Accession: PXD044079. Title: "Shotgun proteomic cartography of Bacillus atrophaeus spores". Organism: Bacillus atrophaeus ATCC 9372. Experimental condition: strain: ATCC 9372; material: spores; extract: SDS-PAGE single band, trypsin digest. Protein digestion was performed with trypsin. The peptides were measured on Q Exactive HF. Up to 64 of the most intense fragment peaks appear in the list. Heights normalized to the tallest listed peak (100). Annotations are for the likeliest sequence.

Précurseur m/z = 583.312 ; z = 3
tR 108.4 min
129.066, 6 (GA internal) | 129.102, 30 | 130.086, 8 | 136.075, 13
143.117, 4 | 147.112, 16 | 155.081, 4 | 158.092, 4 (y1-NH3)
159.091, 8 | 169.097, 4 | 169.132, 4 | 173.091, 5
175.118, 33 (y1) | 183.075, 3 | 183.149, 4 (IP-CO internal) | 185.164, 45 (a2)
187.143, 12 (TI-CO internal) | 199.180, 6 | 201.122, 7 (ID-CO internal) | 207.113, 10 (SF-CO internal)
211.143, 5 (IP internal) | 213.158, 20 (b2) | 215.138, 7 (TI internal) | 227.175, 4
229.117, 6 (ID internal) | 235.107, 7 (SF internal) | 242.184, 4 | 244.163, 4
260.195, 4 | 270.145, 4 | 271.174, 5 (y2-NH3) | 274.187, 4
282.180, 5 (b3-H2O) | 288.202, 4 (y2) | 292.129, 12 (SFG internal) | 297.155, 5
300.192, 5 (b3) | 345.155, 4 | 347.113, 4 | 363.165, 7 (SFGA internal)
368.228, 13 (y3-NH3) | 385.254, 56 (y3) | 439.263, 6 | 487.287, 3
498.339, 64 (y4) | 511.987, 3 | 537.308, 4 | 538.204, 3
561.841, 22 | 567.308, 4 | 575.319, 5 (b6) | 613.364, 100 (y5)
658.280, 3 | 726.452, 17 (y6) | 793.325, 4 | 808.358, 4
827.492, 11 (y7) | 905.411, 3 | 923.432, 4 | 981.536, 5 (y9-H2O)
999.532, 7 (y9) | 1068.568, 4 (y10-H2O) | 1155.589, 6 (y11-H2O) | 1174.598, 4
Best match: IVSFGASSGDTIDIPLR 0.99
Modified residues: none | Calculated mass: 1746.9152 Da | Explained intensity: 70% | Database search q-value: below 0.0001 | Source protein: Oxidoreductase (BATR1942_07305, A0ABN3Z8R7) | Neutral mass: 1746.914 Da